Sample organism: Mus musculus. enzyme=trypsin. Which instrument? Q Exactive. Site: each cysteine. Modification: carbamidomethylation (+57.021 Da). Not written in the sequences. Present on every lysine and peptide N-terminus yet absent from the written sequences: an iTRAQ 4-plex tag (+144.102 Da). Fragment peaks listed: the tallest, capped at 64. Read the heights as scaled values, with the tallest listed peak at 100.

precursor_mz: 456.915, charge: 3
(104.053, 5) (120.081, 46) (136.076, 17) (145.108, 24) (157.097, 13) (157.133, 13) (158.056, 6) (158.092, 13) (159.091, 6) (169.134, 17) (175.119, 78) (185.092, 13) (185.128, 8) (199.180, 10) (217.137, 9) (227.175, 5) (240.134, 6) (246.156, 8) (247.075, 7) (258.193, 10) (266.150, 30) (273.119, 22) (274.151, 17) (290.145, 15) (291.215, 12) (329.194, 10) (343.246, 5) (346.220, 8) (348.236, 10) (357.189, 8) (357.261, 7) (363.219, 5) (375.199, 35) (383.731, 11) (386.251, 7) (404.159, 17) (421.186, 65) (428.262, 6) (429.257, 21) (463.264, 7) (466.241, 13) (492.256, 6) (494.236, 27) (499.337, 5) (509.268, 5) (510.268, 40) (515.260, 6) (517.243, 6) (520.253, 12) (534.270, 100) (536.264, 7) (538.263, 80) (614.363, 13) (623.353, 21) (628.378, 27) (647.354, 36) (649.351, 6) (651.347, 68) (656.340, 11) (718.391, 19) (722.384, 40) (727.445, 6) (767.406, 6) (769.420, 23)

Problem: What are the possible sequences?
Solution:
* ETYLAILMDR, 99%

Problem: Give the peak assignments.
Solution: 534.270 (y4); 538.263 (b3); 175.119 (y1); 651.347 (b4); 421.186 (y3); 722.384 (b5); 510.268 (a3); 647.354 (y5); 375.199 (b2); 145.108 (cleaved tag); 273.119 (y2-NH3); 623.353 (a4); 718.391 (y6); 274.151 (b1); 404.159 (y3-NH3); 136.076 (immonium Y); 290.145 (y2); 157.133 (int. LA-CO); 158.092 (y1-NH3); 520.253 (b3-H2O); 199.180 (int. IL-CO); 357.189 (b2-H2O); 246.156 (a1); 185.128 (int. LA); 247.075 (int. MD); 517.243 (y4-NH3); 104.053 (immonium M); 227.175 (int. IL)

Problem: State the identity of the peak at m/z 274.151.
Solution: What appears at m/z 274.151 is b1, namely the first residue (E), charge 1+.

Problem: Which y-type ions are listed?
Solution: y1, y2, y3, y4, y5 and y6.

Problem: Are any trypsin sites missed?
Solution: Count: 0.

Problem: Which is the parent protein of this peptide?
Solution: Succinate--CoA ligase [GDP-forming] subunit beta, mitochondrial (Suclg2, Q9Z2I8), residues 152 to 161.